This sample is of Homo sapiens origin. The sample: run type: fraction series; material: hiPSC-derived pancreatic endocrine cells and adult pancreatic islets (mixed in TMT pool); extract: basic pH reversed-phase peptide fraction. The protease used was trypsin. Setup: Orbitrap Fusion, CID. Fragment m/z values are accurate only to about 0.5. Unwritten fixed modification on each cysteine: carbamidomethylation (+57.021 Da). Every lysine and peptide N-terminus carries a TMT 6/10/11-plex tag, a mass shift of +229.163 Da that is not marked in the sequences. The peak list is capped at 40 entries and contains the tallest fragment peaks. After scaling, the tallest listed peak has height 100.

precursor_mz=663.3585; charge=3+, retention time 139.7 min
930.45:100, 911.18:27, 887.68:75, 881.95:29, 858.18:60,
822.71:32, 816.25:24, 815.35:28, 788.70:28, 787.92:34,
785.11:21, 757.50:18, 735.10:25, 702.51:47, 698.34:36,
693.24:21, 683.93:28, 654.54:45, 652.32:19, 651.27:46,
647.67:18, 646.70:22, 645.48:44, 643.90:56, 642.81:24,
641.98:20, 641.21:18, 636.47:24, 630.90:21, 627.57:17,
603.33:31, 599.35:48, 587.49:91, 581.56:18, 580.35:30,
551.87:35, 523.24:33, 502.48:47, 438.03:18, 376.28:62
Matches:
#1 RDFPEEVAIVEELGR: confident, 99%
Elemental formula: C85[13C]4H143N22[15N]O28 | Precursor error: -2.0 ppm | Bond coverage: 7 of 14 | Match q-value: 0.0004 | Protein: Pro-glucagon (GCG, P01275) | Residues: 130-144 | Organism: Homo sapiens | Residues the ladder does not order: R1-E5, L13-R15
Explained peaks: 587.49 b8++, 643.90 b9++, 502.48 b6++, 702.51 y6, 551.87 b7++, 822.71 b12++, 603.33 y5, 815.35 y7, 693.24 b10++, 438.03 b5++